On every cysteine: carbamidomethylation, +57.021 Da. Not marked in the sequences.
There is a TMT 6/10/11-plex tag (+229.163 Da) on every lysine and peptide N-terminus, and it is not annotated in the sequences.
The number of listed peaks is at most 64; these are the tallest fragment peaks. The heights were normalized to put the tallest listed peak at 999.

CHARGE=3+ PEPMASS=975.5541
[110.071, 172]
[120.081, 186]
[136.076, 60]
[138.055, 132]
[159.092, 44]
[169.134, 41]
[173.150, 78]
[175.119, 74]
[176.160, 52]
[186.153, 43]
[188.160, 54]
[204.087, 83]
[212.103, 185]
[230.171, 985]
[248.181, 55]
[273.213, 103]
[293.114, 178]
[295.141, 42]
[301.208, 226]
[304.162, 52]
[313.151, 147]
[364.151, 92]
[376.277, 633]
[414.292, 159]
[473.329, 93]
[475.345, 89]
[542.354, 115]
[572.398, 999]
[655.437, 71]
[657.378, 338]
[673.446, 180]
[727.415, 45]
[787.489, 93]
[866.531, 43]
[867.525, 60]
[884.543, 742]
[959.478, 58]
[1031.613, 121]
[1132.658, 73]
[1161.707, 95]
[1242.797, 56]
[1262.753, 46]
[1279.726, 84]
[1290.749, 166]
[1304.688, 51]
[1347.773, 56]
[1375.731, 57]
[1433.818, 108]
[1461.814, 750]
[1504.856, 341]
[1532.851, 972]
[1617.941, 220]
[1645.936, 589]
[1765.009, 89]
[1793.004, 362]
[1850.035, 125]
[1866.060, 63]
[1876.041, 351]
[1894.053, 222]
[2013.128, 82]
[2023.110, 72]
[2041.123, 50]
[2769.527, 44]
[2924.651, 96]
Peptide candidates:
1) ALQDFKEGNAIFTFPNTPVK, secure
Modifications: only the fixed ones
Explained intensity: 85%
Bond coverage: 18 of 19
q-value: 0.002
From protein: Sulfide:quinone oxidoreductase, mitochondrial (SQOR, Q9Y6N5)
Matched peaks:
  120.08 F immonium
  212.10 internal-PN
  230.17 tag ion
  273.21 a1
  295.14 internal-PNT-H2O
  301.21 b1
  313.15 internal-PNT
  376.28 y1
  414.29 b2
  475.35 y2
  542.35 b3
  572.40 y3
  655.44 y4-H2O
  657.38 b4
  673.45 y4
  787.49 y5
  866.53 y6-H2O
  884.54 y6
  1031.61 y7
  1132.66 y8
  1161.71 b6
  1262.75 a7
  1279.73 y9
  1290.75 b7
  1347.77 b8
  1433.82 a9
  1461.81 b9
  1504.86 a10
  1532.85 b10
  1617.94 a11
  1645.94 b11
  1765.01 a12
  1793.00 b12
  1866.06 a13
  1876.04 b13-H2O
  1894.05 b13
  2013.13 a14
  2023.11 b14-H2O
  2041.12 b14
  2924.65 precursor

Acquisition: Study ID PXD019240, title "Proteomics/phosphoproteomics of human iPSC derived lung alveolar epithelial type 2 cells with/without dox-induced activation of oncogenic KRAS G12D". Derived from Homo sapiens. Experimental condition: strain: iPSC line with NKX2-1 GFP and SFTPC tdTomato reporters; material: iPSC-derived alveolar epithelial type 2 cells; genotype: doxycycline-inducible KRAS G12D in AAVS1; extract: whole proteome; tmt mix: doxycycline vs vehicle. The digestion used trypsin. MS used: Q Exactive HF-X. The peak lists were processed by MaxQuant, which moves fragments of known charge to their 1+ m/z.